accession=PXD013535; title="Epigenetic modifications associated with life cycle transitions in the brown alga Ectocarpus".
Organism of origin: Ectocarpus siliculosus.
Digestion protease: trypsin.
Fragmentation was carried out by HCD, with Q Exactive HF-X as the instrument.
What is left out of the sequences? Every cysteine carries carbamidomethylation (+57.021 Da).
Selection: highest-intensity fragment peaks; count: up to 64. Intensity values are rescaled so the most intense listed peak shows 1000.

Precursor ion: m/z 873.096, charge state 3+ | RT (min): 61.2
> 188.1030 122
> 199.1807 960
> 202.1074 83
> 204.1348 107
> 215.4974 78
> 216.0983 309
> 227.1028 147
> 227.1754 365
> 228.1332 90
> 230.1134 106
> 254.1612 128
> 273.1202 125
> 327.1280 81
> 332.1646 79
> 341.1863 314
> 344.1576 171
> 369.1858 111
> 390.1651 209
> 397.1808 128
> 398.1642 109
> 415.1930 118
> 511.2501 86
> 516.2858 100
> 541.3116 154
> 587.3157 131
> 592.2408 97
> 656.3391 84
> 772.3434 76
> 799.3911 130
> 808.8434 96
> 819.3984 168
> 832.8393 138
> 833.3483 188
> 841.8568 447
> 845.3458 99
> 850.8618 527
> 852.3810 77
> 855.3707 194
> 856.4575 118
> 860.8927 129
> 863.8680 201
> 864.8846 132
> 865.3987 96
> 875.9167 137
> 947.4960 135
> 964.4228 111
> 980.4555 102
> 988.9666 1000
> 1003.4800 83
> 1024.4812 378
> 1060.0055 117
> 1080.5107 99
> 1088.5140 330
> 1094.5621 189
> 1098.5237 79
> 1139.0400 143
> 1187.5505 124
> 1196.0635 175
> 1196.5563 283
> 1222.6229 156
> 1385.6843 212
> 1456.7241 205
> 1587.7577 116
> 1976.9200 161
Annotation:
188.10,NT-CO internal
199.18,a_2+
204.13,y_2+
216.10,NT internal
227.10,PE internal
227.18,b_2+
228.13,IN internal
230.11,TGA internal
273.12,NTG internal
344.16,NTGA internal
390.17,PEY internal
541.31,y_5+
592.24,PEYMA internal
656.34,y_6+
819.40,y_7+
875.92,y_14++
947.50,y_8+
980.46,y_16-NH3++
988.97,y_16++
1024.48,y_17++
1060.01,y_18++
1080.51,b_19-H2O++
1088.51,y_19++
1094.56,y_9+
1139.04,b_20++
1187.55,y_21-NH3++
1196.06,y_21++
1196.56,y_21++ isotope
1222.62,y_10+
1385.68,y_11+
1456.72,y_12+
1587.76,y_13+
1976.92,y_16+
First choice: LINTGAAPEYMAYQFKYDTVHGK, 99%
Formula: C120H177N29O35S; Calculated monoisotopic mass: 2616.2683 Da; Protein match: Glyceraldehyde-3-phosphate dehydrogenase (GAP, D7FSU9); Position in protein: 74-96; Neutral mass: 2616.266 Da